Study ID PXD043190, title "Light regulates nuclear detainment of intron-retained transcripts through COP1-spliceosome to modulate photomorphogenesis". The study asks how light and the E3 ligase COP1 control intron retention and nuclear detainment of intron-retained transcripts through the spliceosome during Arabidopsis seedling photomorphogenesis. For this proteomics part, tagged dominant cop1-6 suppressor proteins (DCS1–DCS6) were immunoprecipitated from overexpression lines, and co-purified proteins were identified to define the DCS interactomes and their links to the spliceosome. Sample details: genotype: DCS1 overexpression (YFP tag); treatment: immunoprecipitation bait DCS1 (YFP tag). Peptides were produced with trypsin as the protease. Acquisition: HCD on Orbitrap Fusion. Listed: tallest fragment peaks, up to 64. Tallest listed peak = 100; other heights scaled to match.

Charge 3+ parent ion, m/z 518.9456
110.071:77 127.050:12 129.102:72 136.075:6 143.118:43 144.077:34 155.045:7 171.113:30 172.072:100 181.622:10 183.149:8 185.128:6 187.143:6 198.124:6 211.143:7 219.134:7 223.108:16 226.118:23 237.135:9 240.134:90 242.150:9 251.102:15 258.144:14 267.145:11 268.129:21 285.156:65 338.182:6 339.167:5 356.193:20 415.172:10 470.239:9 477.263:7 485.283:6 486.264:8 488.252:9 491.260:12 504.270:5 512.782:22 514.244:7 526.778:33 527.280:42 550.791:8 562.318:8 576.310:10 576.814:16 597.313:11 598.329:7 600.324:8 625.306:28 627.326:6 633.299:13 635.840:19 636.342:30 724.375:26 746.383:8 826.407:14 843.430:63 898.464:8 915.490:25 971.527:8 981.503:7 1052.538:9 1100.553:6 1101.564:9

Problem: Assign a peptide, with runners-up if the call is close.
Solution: NGIAVEKPIYNHVT
Confidence: 0.99

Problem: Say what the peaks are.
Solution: 219.134 -> y2, 470.239 -> y4, 633.299 -> y5, 746.383 -> y6, 843.430 -> y7, 971.527 -> y8, 486.264 -> y8(2+), 550.791 -> y9(2+), 635.840 -> y11(2+), 172.072 -> b2, 285.156 -> b3, 356.193 -> b4, 600.324 -> b11(2+), 826.407 -> y7-17, 477.263 -> y8-18(2+), 627.326 -> y11-17(2+), 155.045 -> b2-17, 267.145 -> b3-18, 268.129 -> b3-17, 338.182 -> b4-18, 339.167 -> b4-17, 144.077 -> a2, 143.118 -> int. GI-28, 171.113 -> int. GI, 183.149 -> int. PI-28, 185.128 -> int. IA, 211.143 -> int. PI, 237.135 -> int. HV, 240.134 -> int. EK-18, 242.150 -> int. GIA, 258.144 -> int. EK, 415.172 -> int. YNH, 488.252 -> int. PIYN, 514.244 -> int. YNHV, 625.306 -> int. PIYNH, 724.375 -> int. PIYNHV, 110.071 -> immonium H, 136.075 -> immonium Y, 636.342 -> y11(2+) M+1

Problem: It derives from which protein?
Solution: Phosphoribulokinase, chloroplastic (At1g32060, P25697), residues 139 to 152.

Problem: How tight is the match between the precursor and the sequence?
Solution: m/z calculated: 518.9473. Resulting error: -3.4 ppm.

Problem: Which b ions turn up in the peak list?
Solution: b2, b3, b4 and b11.